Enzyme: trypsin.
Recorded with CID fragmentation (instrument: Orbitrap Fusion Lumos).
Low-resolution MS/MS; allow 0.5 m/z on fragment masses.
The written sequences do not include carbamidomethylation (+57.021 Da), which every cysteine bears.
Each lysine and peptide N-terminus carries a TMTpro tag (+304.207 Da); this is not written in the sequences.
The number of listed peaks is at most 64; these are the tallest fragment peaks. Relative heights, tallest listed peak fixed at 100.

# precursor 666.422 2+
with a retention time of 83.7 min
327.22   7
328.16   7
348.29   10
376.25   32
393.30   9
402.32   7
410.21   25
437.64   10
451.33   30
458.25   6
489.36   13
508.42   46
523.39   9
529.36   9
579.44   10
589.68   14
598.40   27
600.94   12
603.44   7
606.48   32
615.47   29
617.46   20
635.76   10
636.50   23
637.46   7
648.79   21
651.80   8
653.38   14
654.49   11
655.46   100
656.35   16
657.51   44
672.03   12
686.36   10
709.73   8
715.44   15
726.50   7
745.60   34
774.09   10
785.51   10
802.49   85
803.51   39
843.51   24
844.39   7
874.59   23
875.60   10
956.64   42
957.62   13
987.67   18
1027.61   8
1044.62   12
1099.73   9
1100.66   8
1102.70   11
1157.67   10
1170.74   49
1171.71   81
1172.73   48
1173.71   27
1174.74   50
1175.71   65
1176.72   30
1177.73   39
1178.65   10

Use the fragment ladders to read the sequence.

With a charge of 2+, the precursor at m/z 666.422 amounts to 1330.829 Da as a neutral molecule.

y ions in order from the C-terminus, measured from water plus a proton (19.018):
y? 458.25: +439.23 = an unresolved gap
y? 529.36: +71.11 = A
y? 715.44: +186.08 = possibly W, or A + D, or E + G, or S + V (order not shown)
y? 843.51: +128.07 = Q
y? 956.64: +113.13 = L/I
End of the y ladder to MH+: 375.20 = A with the terminal +304.21

b ions, from the N-terminus, starting at a proton (1.007):
b1 376.25: +375.24 = A with the terminal +304.21
b2 489.36: +113.11 = L/I
b3 617.46: +128.10 = Q
b? 874.59: +257.13 = possibly A + W, or C(+57.02) + P, or E + Q, or R + T (order not shown)
b? 987.67: +113.08 = L/I
b? 1044.62: +56.95 = G
b? 1157.67: +113.05 = L/I
From the last b ion up to MH+ less water: 156.16 = R

Reading, N- to C-terminus: ALQ(186.08 Da)ALGLR (unresolved stretches are given as masses). Leu and Ile weigh the same, so both are written L.

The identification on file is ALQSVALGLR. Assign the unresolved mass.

SV weighs 186.100, for the gap of 186.08.
The whole peptide comes to 1330.826 Da, against 1330.829 measured.

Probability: 0.99
Fragment assignments: y3-H2O (327.22), a1 (348.29), b1 (376.25), y4 (458.25), b2 (489.36), y5 (529.36), b3 (617.46), parent-H2O²⁺ (657.51), b4-H2O (686.36), y7 (715.44), b5-H2O (785.51), y8 (843.51), y8 M+1 (844.39), b6 (874.59), b6 M+1 (875.60), y9 (956.64), y9 M+1 (957.62), b7 (987.67), b8-NH3 (1027.61), b8 (1044.62), b9 (1157.67)